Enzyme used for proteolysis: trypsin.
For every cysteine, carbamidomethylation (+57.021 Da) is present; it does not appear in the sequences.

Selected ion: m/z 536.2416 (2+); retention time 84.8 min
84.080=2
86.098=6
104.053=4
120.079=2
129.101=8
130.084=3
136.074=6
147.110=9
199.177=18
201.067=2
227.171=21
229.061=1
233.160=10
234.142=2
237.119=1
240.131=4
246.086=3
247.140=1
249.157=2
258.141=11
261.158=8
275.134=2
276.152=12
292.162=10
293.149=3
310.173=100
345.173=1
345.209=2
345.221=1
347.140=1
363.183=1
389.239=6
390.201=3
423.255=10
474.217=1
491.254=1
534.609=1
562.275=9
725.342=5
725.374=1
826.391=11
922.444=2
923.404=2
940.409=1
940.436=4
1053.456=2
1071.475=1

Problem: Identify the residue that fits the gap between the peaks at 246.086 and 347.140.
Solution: Observed difference: 101.054. Matching residue: threonine (T). Residue mass: 101.048.

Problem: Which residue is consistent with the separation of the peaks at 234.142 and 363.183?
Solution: For a gap of 129.041, the match is glutamate (E), with residue mass 129.043.

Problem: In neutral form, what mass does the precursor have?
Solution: 1070.469 Da; that is (m/z − 1.00728) times 2.

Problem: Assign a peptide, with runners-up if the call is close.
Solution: MNTYAQESK
Match probability: 0.99

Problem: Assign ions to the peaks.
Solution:
84.08,immonium K-NH3
104.05,immonium M
129.10,y1-H2O
130.08,y1-NH3
136.07,immonium Y
147.11,y1
229.06,b2-NH3
234.14,y2
237.12,y4-H2O^2
246.09,b2
345.17,y3-H2O
347.14,b3
363.18,y3
474.22,y4-NH3
491.25,y4
562.28,y5
725.34,y6
826.39,y7
922.44,y8-H2O
923.40,y8-NH3
940.44,y8

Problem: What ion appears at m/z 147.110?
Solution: m/z 147.110 is labelled y1, which refers to the last residue (K), charge 1+.

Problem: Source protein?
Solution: Urease accessory protein UreH (ureH, Q09067, Helicobacter pylori), residues 1 to 9.